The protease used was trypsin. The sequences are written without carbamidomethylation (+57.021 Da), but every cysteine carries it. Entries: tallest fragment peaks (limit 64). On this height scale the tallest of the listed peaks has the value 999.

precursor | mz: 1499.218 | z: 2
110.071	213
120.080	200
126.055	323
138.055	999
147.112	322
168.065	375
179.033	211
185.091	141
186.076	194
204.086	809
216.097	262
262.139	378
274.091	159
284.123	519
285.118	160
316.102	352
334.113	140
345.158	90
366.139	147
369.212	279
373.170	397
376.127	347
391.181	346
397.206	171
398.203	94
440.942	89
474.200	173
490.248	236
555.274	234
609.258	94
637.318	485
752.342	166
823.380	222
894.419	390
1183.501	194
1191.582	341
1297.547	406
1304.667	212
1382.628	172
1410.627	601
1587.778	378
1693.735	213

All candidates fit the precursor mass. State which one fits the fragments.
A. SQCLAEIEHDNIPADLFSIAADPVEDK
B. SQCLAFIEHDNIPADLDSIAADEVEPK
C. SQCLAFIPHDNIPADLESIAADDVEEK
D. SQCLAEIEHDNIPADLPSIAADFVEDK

D. Matches among the b and y ions: 13 for A, 3 for B, 3 for C and 17 for D.

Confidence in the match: probable
Annotated peaks:
| m/z | ion |
|---|---|
| 110.071 | immonium H |
| 120.080 | immonium F |
| 147.112 | y1 |
| 185.091 | int PS |
| 216.097 | b2 |
| 262.139 | y2 |
| 284.123 | int PAD |
| 345.158 | int CLA |
| 369.212 | int PSIA |
| 373.170 | y3-18 |
| 376.127 | b3 |
| 391.181 | y3 |
| 397.206 | int IPAD |
| 474.200 | int CLAE |
| 490.248 | y4 |
| 555.274 | int PSIAAD |
| 637.318 | y5 |
| 752.342 | y6 |
| 823.380 | y7 |
| 894.419 | y8 |
| 1183.501 | b10 |
| 1191.582 | y11 |
| 1297.547 | b11 |
| 1304.667 | y12 |
| 1382.628 | a12 |
| 1410.627 | b12 |
| 1587.778 | y15 |
| 1693.735 | b15 |